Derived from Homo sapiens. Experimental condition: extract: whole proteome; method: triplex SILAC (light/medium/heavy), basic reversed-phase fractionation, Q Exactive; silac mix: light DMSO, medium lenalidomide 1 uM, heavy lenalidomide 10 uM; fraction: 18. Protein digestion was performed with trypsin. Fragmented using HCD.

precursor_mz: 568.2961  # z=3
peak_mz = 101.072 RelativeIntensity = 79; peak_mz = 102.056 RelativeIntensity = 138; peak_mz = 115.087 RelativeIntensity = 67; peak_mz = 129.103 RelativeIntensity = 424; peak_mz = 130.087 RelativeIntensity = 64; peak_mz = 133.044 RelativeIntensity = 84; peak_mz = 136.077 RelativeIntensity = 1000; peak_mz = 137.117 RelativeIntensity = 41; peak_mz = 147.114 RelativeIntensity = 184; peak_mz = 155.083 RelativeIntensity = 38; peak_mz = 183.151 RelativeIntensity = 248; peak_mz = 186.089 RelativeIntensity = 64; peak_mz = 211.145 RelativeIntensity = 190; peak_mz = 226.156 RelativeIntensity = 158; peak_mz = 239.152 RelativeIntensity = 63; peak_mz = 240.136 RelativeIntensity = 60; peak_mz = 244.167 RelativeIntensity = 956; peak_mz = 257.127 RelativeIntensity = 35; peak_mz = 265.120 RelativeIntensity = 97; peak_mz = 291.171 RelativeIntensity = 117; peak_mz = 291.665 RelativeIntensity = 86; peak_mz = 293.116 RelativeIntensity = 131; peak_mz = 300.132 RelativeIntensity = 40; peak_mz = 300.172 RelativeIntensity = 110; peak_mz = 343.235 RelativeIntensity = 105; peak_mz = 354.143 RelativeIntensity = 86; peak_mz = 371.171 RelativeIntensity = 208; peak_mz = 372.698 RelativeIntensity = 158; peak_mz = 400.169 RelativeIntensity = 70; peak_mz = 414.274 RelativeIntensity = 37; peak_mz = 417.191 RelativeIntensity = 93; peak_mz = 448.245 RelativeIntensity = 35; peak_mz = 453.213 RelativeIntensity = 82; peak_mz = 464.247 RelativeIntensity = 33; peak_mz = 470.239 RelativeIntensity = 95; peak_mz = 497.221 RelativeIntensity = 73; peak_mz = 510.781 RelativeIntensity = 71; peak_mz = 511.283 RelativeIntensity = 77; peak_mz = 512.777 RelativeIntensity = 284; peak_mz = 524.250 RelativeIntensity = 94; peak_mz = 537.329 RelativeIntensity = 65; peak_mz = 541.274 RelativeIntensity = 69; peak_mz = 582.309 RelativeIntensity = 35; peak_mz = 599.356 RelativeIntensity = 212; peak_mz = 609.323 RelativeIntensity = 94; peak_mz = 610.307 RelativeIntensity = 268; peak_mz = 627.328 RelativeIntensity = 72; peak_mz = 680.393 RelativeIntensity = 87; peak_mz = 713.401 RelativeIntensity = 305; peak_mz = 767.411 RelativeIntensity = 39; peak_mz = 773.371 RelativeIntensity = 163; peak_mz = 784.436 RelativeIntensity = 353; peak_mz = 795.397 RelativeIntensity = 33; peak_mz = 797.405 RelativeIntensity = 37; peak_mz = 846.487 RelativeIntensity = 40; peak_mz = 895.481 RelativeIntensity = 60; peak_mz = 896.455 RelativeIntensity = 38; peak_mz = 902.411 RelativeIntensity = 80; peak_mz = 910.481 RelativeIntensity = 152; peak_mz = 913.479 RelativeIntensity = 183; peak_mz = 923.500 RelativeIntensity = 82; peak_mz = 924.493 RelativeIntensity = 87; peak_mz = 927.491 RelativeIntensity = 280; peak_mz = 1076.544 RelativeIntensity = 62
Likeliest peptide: QKC[Carbamidomethyl]PLYEANGQAVPK 0.99
Calculated monoisotopic mass: 1701.8508 Da
Bonds covered: 10 of 14
Measured neutral mass: 1701.866 Da
Ion assignments:
peak_mz = 101.072 RelativeIntensity = 79 ion = a1; peak_mz = 102.056 RelativeIntensity = 138 ion = immonium E; peak_mz = 115.087 RelativeIntensity = 67 ion = unassigned; peak_mz = 129.103 RelativeIntensity = 424 ion = y1-H2O; peak_mz = 130.087 RelativeIntensity = 64 ion = y1-NH3; peak_mz = 133.044 RelativeIntensity = 84 ion = immonium C(cam); peak_mz = 136.077 RelativeIntensity = 1000 ion = immonium Y; peak_mz = 137.117 RelativeIntensity = 41 ion = unassigned; peak_mz = 147.114 RelativeIntensity = 184 ion = y1; peak_mz = 155.083 RelativeIntensity = 38 ion = unassigned; peak_mz = 183.151 RelativeIntensity = 248 ion = internal-PL-CO; peak_mz = 186.089 RelativeIntensity = 64 ion = internal-AN; peak_mz = 211.145 RelativeIntensity = 190 ion = internal-PL; peak_mz = 226.156 RelativeIntensity = 158 ion = y2-H2O; peak_mz = 239.152 RelativeIntensity = 63 ion = b2-H2O; peak_mz = 240.136 RelativeIntensity = 60 ion = b2-NH3; peak_mz = 244.167 RelativeIntensity = 956 ion = y2; peak_mz = 257.127 RelativeIntensity = 35 ion = internal-GQA; peak_mz = 265.120 RelativeIntensity = 97 ion = internal-YE-CO; peak_mz = 291.171 RelativeIntensity = 117 ion = unassigned; peak_mz = 291.665 RelativeIntensity = 86 ion = y6-NH3 2+; peak_mz = 293.116 RelativeIntensity = 131 ion = internal-YE; peak_mz = 300.132 RelativeIntensity = 40 ion = internal-NGQ; peak_mz = 300.172 RelativeIntensity = 110 ion = unassigned; peak_mz = 343.235 RelativeIntensity = 105 ion = y3; peak_mz = 354.143 RelativeIntensity = 86 ion = unassigned; peak_mz = 371.171 RelativeIntensity = 208 ion = internal-ANGQ; peak_mz = 372.698 RelativeIntensity = 158 ion = unassigned; peak_mz = 400.169 RelativeIntensity = 70 ion = b3-NH3; peak_mz = 414.274 RelativeIntensity = 37 ion = y4; peak_mz = 417.191 RelativeIntensity = 93 ion = b3; peak_mz = 448.245 RelativeIntensity = 35 ion = unassigned; peak_mz = 453.213 RelativeIntensity = 82 ion = unassigned; peak_mz = 464.247 RelativeIntensity = 33 ion = unassigned; peak_mz = 470.239 RelativeIntensity = 95 ion = unassigned; peak_mz = 497.221 RelativeIntensity = 73 ion = b4-NH3; peak_mz = 510.781 RelativeIntensity = 71 ion = unassigned; peak_mz = 511.283 RelativeIntensity = 77 ion = unassigned; peak_mz = 512.777 RelativeIntensity = 284 ion = unassigned; peak_mz = 524.250 RelativeIntensity = 94 ion = unassigned; peak_mz = 537.329 RelativeIntensity = 65 ion = unassigned; peak_mz = 541.274 RelativeIntensity = 69 ion = unassigned; peak_mz = 582.309 RelativeIntensity = 35 ion = unassigned; peak_mz = 599.356 RelativeIntensity = 212 ion = y6; peak_mz = 609.323 RelativeIntensity = 94 ion = b5-H2O; peak_mz = 610.307 RelativeIntensity = 268 ion = b5-NH3; peak_mz = 627.328 RelativeIntensity = 72 ion = b5; peak_mz = 680.393 RelativeIntensity = 87 ion = unassigned; peak_mz = 713.401 RelativeIntensity = 305 ion = y7; peak_mz = 767.411 RelativeIntensity = 39 ion = y8-NH3; peak_mz = 773.371 RelativeIntensity = 163 ion = b6-NH3; peak_mz = 784.436 RelativeIntensity = 353 ion = y8; peak_mz = 795.397 RelativeIntensity = 33 ion = unassigned; peak_mz = 797.405 RelativeIntensity = 37 ion = unassigned; peak_mz = 846.487 RelativeIntensity = 40 ion = unassigned; peak_mz = 895.481 RelativeIntensity = 60 ion = unassigned; peak_mz = 896.455 RelativeIntensity = 38 ion = y9-NH3; peak_mz = 902.411 RelativeIntensity = 80 ion = b7-NH3; peak_mz = 910.481 RelativeIntensity = 152 ion = unassigned; peak_mz = 913.479 RelativeIntensity = 183 ion = y9; peak_mz = 923.500 RelativeIntensity = 82 ion = unassigned; peak_mz = 924.493 RelativeIntensity = 87 ion = unassigned; peak_mz = 927.491 RelativeIntensity = 280 ion = unassigned; peak_mz = 1076.544 RelativeIntensity = 62 ion = y10